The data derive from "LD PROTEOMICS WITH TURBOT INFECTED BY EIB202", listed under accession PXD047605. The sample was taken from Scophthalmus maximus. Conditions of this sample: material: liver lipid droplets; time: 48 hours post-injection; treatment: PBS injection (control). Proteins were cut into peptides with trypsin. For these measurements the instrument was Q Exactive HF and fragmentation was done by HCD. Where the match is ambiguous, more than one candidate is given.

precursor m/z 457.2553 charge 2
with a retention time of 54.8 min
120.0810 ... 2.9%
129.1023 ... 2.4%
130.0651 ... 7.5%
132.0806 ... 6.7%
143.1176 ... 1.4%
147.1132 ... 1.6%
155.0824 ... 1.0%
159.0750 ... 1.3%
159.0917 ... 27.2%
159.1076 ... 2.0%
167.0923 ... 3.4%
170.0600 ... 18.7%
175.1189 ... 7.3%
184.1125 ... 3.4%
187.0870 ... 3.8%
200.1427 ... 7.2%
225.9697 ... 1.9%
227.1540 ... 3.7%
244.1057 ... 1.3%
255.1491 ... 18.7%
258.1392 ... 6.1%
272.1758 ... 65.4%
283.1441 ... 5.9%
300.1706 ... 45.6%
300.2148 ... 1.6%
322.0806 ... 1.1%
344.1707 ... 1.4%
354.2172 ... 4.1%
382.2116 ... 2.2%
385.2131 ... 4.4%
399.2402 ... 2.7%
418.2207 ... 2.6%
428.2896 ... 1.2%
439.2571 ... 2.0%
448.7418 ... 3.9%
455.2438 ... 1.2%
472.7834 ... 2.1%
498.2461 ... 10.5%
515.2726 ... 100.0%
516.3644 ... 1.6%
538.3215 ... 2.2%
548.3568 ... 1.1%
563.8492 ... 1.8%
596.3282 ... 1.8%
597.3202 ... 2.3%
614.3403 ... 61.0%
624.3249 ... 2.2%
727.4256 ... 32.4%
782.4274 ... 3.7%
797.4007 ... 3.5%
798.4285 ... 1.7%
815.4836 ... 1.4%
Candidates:
* WLVPGWR (0.99)
Mods: none; Formula: C46H64N12O8; Calculated mass: 912.4970 Da; Precursor error: -1.0 ppm; Explained intensity: 74%; Bond coverage: 5 of 6; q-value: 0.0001; Measured neutral mass: 912.496 Da; Stretches of unproven order: G5-W6
Ions assigned: 155.0824: int(PG), 159.0917: Imm-W, 175.1189: y1, 244.1057: int(GW), 258.1392: y4++, 272.1758: a2, 300.1706: b2, 344.1707: y2-NH3, 399.2402: b3, 418.2207: y3, 448.7418: p-NH3++, 498.2461: y4-NH3, 515.2726: y4, 597.3202: y5-NH3, 614.3403: y5, 727.4256: y6